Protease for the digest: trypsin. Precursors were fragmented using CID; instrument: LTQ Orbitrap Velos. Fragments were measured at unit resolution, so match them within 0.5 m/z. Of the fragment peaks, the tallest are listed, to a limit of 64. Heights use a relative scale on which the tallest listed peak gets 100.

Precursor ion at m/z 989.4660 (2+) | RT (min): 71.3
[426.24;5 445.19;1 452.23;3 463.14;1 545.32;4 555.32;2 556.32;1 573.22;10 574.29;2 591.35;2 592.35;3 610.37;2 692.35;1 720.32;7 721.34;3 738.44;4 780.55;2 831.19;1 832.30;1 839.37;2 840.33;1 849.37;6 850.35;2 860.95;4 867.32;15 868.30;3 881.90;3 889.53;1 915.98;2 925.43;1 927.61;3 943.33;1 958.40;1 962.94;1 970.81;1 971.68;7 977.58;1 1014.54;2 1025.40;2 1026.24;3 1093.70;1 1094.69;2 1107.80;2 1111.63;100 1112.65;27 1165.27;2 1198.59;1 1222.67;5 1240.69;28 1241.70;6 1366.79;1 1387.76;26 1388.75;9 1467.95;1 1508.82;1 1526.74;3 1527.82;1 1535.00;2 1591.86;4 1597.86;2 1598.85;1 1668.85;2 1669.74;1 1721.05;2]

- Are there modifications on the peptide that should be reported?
  None to report.

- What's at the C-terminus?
  That is lysine (K).

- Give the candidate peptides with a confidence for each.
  {"EQEGFFEPSFNTIAAYK": "99%"}

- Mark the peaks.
  426.24: b4-H2O | 452.23: y4 | 573.22: b5-H2O | 591.35: b5 | 720.32: b6-H2O | 738.44: b6 | 780.55: y7 | 839.37: a7 | 849.37: b7-H2O | 860.95: y15++ | 867.32: b7 | 868.30: b7 isotope | 927.61: y8 | 1111.63: y10 | 1112.65: y10 isotope | 1198.59: b10 | 1222.67: y11-H2O | 1240.69: y11 | 1241.70: y11 isotope | 1387.76: y12 | 1388.75: y12 isotope | 1526.74: b13 | 1527.82: b13 isotope | 1591.86: y14 | 1668.85: b15 | 1669.74: b15 isotope

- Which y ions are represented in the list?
  y4, y7, y8, y10, y11, y12, y14 and y15.